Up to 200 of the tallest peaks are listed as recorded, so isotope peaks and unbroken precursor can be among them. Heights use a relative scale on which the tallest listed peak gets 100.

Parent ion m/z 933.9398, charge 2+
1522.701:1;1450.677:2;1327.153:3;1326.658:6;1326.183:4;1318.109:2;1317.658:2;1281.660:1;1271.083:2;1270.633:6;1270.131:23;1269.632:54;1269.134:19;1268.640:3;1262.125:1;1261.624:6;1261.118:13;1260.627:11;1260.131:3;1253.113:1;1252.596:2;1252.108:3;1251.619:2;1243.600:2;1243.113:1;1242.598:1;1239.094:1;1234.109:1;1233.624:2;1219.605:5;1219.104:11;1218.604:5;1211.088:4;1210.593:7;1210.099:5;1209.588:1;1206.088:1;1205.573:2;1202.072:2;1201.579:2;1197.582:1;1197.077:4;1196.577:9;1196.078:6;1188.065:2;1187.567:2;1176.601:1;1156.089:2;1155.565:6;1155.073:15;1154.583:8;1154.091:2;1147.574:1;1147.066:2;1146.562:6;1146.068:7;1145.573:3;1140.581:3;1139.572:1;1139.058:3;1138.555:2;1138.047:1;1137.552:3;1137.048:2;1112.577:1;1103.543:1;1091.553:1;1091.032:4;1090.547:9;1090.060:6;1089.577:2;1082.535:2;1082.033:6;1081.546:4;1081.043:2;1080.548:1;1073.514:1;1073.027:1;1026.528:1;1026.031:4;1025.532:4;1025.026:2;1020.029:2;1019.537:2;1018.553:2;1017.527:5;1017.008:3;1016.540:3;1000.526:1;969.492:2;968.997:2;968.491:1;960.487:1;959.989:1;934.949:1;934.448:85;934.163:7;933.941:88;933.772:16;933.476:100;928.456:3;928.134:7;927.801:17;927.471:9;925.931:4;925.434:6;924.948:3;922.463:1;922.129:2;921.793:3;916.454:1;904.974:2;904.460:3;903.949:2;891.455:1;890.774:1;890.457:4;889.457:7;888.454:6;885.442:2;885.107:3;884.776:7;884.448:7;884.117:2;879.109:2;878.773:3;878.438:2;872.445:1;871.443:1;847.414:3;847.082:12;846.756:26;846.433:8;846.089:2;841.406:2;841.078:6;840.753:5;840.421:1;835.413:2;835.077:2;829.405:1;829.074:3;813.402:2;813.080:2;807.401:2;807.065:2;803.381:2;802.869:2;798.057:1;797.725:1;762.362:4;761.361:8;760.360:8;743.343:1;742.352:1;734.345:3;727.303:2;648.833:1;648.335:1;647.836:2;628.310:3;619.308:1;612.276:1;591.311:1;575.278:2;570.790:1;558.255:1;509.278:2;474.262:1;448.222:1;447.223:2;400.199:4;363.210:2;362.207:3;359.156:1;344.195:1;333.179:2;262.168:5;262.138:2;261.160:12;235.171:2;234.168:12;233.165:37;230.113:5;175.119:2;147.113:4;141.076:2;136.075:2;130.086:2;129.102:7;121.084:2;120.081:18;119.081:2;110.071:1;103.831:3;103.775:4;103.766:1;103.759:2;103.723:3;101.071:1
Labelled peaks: y1 +R = 175.119; y4 +EVA = 474.262; y7 +RYE = 922.463; y9 +FA = 1140.581; y9²⁺ = 570.790; y10²⁺ +D = 628.310; y12²⁺ +PD = 734.345; y13²⁺ +H = 802.869; b3 +YVH = 400.199; b5 +PD = 612.276; b6 +D = 727.303; y7-H2O = 904.460; y10-H2O²⁺ = 619.308; y12-NH3 = 1450.677; prec-H2O²⁺ = 924.948; prec-NH3²⁺ = 925.434; prec²⁺ = 933.941; Imm-H = 110.071; Imm-F = 120.081; Imm-Y = 136.075; Imm-F+i = 121.084; prec-NH3²⁺+i = 925.931; prec²⁺+i = 934.448; prec²⁺+2i = 934.949
Peptide matches:
1. YVHPDDFARYEEVAR 0.90
Formula: C84H119N23O26; Precursor mass error: -2.5 ppm; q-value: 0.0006; Protein match: Lipoyl synthase (lipA, B2UR33); Measured neutral mass: 1865.865 Da
Further peaks fit a co-eluting peptide: FITQEEIERINENYKKGQQNADK (3+, m/z 932.47): y1 = 147.113; b2 = 261.160; y2 = 262.138; y3 = 333.179; b3 = 362.207; y4 = 447.223; y5 = 575.278; y7 = 760.360; y8 = 888.454

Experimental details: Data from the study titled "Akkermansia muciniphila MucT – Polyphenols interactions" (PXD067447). Source organism: Akkermansia muciniphila ATCC BAA-835. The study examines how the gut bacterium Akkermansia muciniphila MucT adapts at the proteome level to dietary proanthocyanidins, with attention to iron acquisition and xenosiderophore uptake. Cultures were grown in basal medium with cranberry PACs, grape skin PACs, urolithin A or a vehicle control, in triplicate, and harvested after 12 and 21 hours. Sample details: strain: MucT (ATCC BAA-835); material: cells; medium: basal medium; treatment: vehicle control; time: 12 h. Proteins were digested with trypsin. Fragmentation was carried out by HCD, with Orbitrap Exploris 480 as the instrument.